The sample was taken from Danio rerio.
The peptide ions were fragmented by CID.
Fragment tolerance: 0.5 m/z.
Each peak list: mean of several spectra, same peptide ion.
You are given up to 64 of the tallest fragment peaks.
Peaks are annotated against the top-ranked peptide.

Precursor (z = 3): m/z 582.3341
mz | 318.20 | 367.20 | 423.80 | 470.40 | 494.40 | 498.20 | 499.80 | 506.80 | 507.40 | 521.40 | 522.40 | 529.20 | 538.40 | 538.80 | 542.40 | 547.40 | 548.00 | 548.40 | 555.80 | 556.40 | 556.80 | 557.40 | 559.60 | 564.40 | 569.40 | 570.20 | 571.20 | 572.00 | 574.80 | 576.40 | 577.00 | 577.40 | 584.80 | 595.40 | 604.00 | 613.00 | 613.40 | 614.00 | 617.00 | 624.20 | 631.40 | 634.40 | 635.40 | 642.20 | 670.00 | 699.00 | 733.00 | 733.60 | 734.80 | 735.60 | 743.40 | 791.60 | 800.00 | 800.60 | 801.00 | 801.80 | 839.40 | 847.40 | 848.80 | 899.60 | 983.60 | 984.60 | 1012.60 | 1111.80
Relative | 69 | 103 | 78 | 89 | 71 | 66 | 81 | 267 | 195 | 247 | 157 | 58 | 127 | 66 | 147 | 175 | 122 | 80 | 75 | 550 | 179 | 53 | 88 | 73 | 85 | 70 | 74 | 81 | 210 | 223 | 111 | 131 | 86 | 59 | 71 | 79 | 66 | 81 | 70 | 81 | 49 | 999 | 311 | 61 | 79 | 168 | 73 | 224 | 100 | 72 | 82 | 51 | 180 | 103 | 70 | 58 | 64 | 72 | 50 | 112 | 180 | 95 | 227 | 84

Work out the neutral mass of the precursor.
Taking the proton mass 1.00728 off the m/z and then multiplying by 3 gives 1743.980 Da.

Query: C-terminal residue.
Lysine, K.

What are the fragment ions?
634.40,y5
556.40,b10++
635.40,y5 iso1
506.80,b9++
521.40,y4
1012.60,b9
733.60,y6
800.00,b14++ or y14-H2O++
547.40,b10-H2O++
538.40,y9++
899.60,b8
470.40,b4
1111.80,b10
743.40,b13++ or y13-H2O++
670.00,b12++
613.00,b11++
423.80,y7++
604.00,b11-H2O++

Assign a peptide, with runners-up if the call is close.
KLDILSNDLVINM(ox)IK (confidence 0.99)